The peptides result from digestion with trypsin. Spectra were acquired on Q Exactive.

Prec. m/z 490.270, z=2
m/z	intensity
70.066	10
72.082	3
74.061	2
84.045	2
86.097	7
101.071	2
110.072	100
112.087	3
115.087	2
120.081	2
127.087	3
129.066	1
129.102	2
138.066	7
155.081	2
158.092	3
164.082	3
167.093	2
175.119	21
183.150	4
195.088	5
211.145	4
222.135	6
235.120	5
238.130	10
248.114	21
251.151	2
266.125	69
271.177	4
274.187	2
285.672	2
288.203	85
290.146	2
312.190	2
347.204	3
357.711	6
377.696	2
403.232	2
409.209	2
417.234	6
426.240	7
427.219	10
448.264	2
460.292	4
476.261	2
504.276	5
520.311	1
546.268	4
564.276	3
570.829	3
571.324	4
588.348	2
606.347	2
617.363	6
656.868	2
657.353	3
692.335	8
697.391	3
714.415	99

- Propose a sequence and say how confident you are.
  AGHPLTDLR
Match confidence: 0.99

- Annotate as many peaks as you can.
  y1 +R (175.119), y2 +L (288.203), y3 +D (403.232), y4 +T (504.276), y5 +L (617.363), y6 +P (714.415), y6^2 (357.711), y7^2 +H (426.240), b2 +AG (129.066), b3 +H (266.125), b5 +PL (476.261), b7 +TD (692.335), y1-NH3 (158.092), y2-NH3 (271.177), y6-NH3 (697.391), y7-H2O^2 (417.234), b3-H2O (248.114), a2 (101.071), a3 (238.130), a5 (448.264), internal-GH-CO (167.093), internal-PL-CO (183.150), internal-GH (195.088), internal-PL (211.145), internal-HP (235.120), internal-PLT (312.190), internal-PLTD (427.219), P immonium (70.066), T immonium (74.061), L/I immonium (86.097), H immonium (110.072), R-NH3 immonium (112.087)

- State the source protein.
  Elongation factor G (FRAAL2131, Q0RNV6), residues 593 to 601.